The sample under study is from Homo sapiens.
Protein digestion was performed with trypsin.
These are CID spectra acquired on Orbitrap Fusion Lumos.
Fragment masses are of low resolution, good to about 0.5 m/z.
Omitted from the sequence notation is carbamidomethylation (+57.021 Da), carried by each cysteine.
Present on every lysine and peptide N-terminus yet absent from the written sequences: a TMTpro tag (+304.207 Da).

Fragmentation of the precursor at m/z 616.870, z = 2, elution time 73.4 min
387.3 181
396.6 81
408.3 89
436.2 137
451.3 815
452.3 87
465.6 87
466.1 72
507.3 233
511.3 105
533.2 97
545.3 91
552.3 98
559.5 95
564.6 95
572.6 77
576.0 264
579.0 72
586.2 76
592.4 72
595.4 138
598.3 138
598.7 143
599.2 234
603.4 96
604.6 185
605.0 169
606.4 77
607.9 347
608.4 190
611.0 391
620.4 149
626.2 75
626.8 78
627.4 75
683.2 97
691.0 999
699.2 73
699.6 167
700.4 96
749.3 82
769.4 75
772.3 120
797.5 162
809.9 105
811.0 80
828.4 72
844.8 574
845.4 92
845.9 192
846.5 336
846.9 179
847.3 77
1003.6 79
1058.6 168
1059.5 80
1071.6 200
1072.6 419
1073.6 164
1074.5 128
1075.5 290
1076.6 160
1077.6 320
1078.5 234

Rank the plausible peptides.
MALPELVR (probable)

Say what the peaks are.
387.3 (y3), 408.3 (a1), 436.2 (b1), 507.3 (b2), 592.4 (a3), 595.4 (y5-H2O), 607.9 (precursor-H2O^2), 620.4 (b3), 797.5 (y7), 828.4 (b5-H2O), 846.5 (b5), 1058.6 (b7), 1059.5 (b7 isotope)

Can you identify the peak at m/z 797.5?
The peak at m/z 797.5 belongs to y7, i.e. the last 7 residues (ALPELVR), charge 1+.

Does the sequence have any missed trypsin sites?
None were missed.

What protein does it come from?
Ubiquitin carboxyl-terminal hydrolase 5 (USP5, P45974), residues 517 to 524.

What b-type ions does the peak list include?
b1, b2, b3, b5 and b7.